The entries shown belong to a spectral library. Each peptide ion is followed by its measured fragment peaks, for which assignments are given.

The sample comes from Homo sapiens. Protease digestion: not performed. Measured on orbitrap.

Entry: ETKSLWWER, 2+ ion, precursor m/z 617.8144
<peaks>
110.071 (115)
111.044 (40)
112.087 (32) "R-NH3 immonium"
115.087 (38)
120.081 (203)
129.102 (1000)
136.076 (96)
140.071 (87)
147.113 (31)
155.082 (31)
158.081 (32)
158.092 (47) "y1-NH3"
173.129 (33)
175.119 (329) "y1"
183.113 (93)
183.149 (36)
184.073 (91)
185.092 (47)
186.124 (53)
201.123 (396)
203.086 (51)
203.103 (44) "a2"
213.087 (44) "b2-H2O"
215.139 (60)
229.118 (169)
230.150 (70)
240.135 (105)
243.134 (39)
258.145 (25)
265.164 (125)
269.125 (28)
304.161 (33) "y2"
311.196 (38)
313.187 (59)
317.176 (161)
321.156 (57)
338.182 (27)
342.202 (35)
383.224 (43)
392.194 (33)
421.208 (44)
428.213 (48) "b4-H2O"
451.266 (111)
469.231 (32)
473.214 (67) "y3-NH3"
490.240 (143) "y3"
557.308 (31)
590.379 (26)
637.345 (415)
659.292 (49) "y4-NH3"
676.320 (423) "y4"
739.444 (103)
765.440 (325)
789.406 (259) "y5"
825.602 (27)
858.424 (79) "y6-H2O"
876.435 (934) "y6"
894.483 (397)
902.506 (30)
988.516 (29)
1004.533 (152) "y7"
1007.565 (463)
1179.557 (43)
1179.667 (46)
</peaks>
Certainty: 99%

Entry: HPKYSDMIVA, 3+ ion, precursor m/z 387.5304
<peaks>
110.071 (730) "H immonium"
120.081 (394)
129.102 (120)
133.086 (75)
136.076 (88) "Y immonium"
150.058 (46)
165.102 (54)
189.123 (78) "y2"
203.081 (62)
206.100 (48)
226.155 (64)
229.155 (111)
235.119 (491) "b2"
251.122 (95)
288.203 (42)
341.670 (64)
345.203 (136) "b3-H2O"
355.667 (68) "b6-H2O²⁺"
366.130 (41) "internal-YSD"
383.188 (60)
383.679 (66)
385.225 (64)
401.227 (81)
410.233 (43)
424.248 (53)
449.250 (52)
463.751 (67)
484.325 (56)
498.281 (39)
506.787 (44)
520.294 (89)
542.306 (41)
591.276 (123) "internal-PKYSD"
597.272 (44)
613.309 (65) "b5"
625.265 (69)
629.292 (44)
646.320 (167)
674.315 (62)
685.327 (47)
710.324 (299) "b6-H2O"
722.317 (175) "internal-PKYSDM"
728.336 (275) "b6"
737.442 (132)
765.367 (83)
771.378 (211)
783.377 (801)
784.425 (62)
796.399 (219)
807.413 (42)
809.394 (48)
811.373 (100)
813.373 (87)
831.382 (51) "a7"
841.366 (350) "b7-H2O"
848.472 (40)
859.375 (227) "b7"
882.527 (379)
916.511 (550)
954.450 (68) "b8-H2O"
1029.594 (1000)
1043.611 (197)
1091.550 (59)
1179.492 (80)
</peaks>
Certainty: 99%

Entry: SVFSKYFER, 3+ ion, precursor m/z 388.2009
<peaks>
113.060 (33)
114.091 (177)
120.081 (926) "F immonium"
123.080 (33)
129.102 (602)
133.086 (182)
136.076 (166) "Y immonium"
159.113 (1000) "a2"
162.091 (57)
169.086 (184)
175.119 (226) "y1"
177.112 (41)
187.108 (91) "b2"
203.081 (27)
207.113 (132) "internal-FS-CO"
213.123 (42)
216.134 (82) "internal-SK"
219.149 (74)
223.166 (45)
231.133 (34)
235.108 (34) "internal-FS"
245.129 (69)
267.080 (27)
277.118 (27) "internal-FE"
283.144 (94) "internal-YF-CO"
287.136 (43) "y2-NH3"
304.162 (39) "y2"
311.138 (34) "internal-YF"
315.177 (30)
317.175 (58)
329.175 (30)
335.185 (30)
353.160 (53)
353.197 (25)
369.154 (32)
369.224 (43)
371.228 (38)
395.240 (37)
401.258 (34)
404.228 (38)
415.213 (48) "y6²⁺"
432.272 (30)
433.259 (177)
434.204 (34) "y3-NH3"
435.272 (45)
449.217 (29)
451.230 (239) "y3"
453.248 (29)
477.763 (29)
497.319 (63)
595.334 (47)
597.267 (48) "y4-NH3"
614.293 (873) "y4"
643.367 (54)
644.388 (175)
725.367 (70) "y5-NH3"
742.389 (377) "y5"
777.235 (38)
777.307 (116)
807.451 (250)
811.410 (35) "y6-H2O"
829.420 (390) "y6"
954.520 (136)
976.490 (47) "y7"
</peaks>
Certainty: 99%

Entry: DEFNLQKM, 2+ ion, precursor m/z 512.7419
<peaks>
72.082 (15)
73.340 (61)
83.666 (74)
83.673 (111)
83.680 (548)
84.045 (112) "E-H2O immonium"
84.082 (80) "K-NH3 immonium"
86.097 (400) "L/I immonium"
88.040 (203) "a1"
97.610 (57)
101.072 (15) "Q immonium"
102.056 (119) "E immonium"
109.932 (59)
110.072 (45)
120.081 (567) "F immonium"
124.611 (65)
128.844 (60)
129.103 (461)
130.699 (65)
130.736 (173)
130.748 (832)
130.759 (175)
132.102 (40)
136.076 (12)
150.059 (130) "y1"
154.170 (66)
173.129 (48)
181.061 (156)
199.072 (146)
200.056 (11)
201.123 (21)
208.873 (171)
217.082 (1000) "a2"
225.098 (17)
239.151 (15)
240.134 (40)
242.151 (11) "internal-LQ"
242.547 (75)
245.077 (744) "b2"
262.119 (350) "internal-FN"
269.835 (11)
278.154 (488) "y2"
279.098 (13)
301.129 (12)
306.482 (73)
315.099 (72)
372.166 (22)
389.185 (22) "y3-NH3"
406.213 (133) "y3"
432.932 (85)
480.181 (102)
495.321 (100)
504.918 (12)
516.638 (109)
519.297 (17) "y4"
523.013 (154)
547.250 (17)
633.341 (19) "y5"
780.410 (177) "y6"
781.345 (27)
848.396 (16)
1016.700 (132)
1050.701 (140)
1054.035 (22)
</peaks>
Certainty: 99%

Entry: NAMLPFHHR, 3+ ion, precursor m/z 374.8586
<peaks>
110.071 (280) "H immonium"
111.044 (60)
112.087 (57) "R-NH3 immonium"
113.071 (57)
116.071 (37)
120.081 (166) "F immonium"
127.087 (51)
129.102 (372)
136.076 (185)
137.060 (34)
141.066 (80)
150.091 (38)
155.082 (33)
155.118 (34)
158.092 (166) "a2"
165.055 (81)
167.082 (44)
172.115 (48)
173.092 (99)
175.090 (38)
175.119 (299) "y1"
182.081 (141)
183.113 (34)
183.149 (34)
185.103 (42)
195.076 (33)
201.124 (38)
207.076 (35)
217.135 (127)
227.033 (56)
229.166 (46)
230.150 (43)
247.071 (35)
253.118 (40)
253.166 (41)
255.080 (48)
272.223 (35)
276.685 (44)
283.075 (73)
285.690 (46)
287.007 (43)
295.151 (46) "y2-NH3"
312.178 (184) "y2"
342.232 (37)
357.066 (51)
357.238 (75)
382.187 (56) "internal-PFH"
396.159 (37)
419.167 (35)
432.256 (34)
432.769 (37)
449.237 (508) "y3"
480.256 (145)
499.336 (61)
501.351 (34)
510.266 (84)
579.326 (115)
596.305 (379) "y4"
676.332 (46) "y5-NH3"
693.357 (1000) "y5"
751.446 (88)
806.441 (51) "y6"
816.425 (64)
822.450 (52)
</peaks>
Certainty: 99%